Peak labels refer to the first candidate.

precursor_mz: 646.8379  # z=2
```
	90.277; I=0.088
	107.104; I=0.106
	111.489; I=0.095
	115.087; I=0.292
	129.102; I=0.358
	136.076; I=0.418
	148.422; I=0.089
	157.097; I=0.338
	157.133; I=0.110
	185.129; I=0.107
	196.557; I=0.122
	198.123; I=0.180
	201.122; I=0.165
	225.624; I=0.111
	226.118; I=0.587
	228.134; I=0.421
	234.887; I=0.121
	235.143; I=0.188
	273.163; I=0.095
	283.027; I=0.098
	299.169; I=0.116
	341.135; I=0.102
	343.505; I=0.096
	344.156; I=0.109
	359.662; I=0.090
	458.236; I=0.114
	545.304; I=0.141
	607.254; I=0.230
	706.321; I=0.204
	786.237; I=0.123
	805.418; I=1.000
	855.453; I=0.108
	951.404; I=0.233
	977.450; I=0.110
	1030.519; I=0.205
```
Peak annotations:
y5 545.30
y7 805.42
y9 1030.52
y8-H2O²⁺ 458.24
a2 235.14
immonium Y 136.08
Best candidate: YVPQPYAGEIR
Confidence: highly likely
Close rivals: none in contention
PTMs: none
Molecular formula: C60H89N15O17
Error: +4.0 ppm
Backbone bonds with an ion: 3 of 10
Protein match: N-acylethanolamine-hydrolyzing acid amidase (LOC115582598, A0A671X4U9)
Position in protein: 79-89
Observed mass: 1291.661 Da
Order taken from the database: Y1-V2, P3-Q4, P5-Y6, A7-R11

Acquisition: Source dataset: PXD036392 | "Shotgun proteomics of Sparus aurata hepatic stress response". Origin (species): Sparus aurata. Sample details: material: liver; trial: net handling; time: 45 days. Proteolysis: trypsin. Acquisition was done on Q Exactive.